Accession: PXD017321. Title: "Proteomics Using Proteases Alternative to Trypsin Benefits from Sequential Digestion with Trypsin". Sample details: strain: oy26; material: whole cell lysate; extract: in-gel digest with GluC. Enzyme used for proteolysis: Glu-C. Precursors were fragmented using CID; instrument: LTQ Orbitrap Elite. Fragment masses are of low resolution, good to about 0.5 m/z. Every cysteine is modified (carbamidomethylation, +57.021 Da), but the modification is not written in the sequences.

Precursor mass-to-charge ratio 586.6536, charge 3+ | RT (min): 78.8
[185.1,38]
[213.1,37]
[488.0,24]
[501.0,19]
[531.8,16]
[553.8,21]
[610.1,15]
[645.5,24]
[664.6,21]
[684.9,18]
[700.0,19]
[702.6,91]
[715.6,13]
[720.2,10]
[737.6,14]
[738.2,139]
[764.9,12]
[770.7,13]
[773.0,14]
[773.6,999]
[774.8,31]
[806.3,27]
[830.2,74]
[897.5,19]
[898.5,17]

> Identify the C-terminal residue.
Glutamate, written E.

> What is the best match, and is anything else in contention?
VLAANAEDMKAAKLLAE
Confidence: confident, 99%

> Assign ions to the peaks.
185.1 -> a2; 213.1 -> b2; 488.0 -> y9++; 553.8 -> y16+++; 645.5 -> y12++; 702.6 -> y13++; 738.2 -> y14++; 773.6 -> y15++; 806.3 -> b16++; 830.2 -> y16++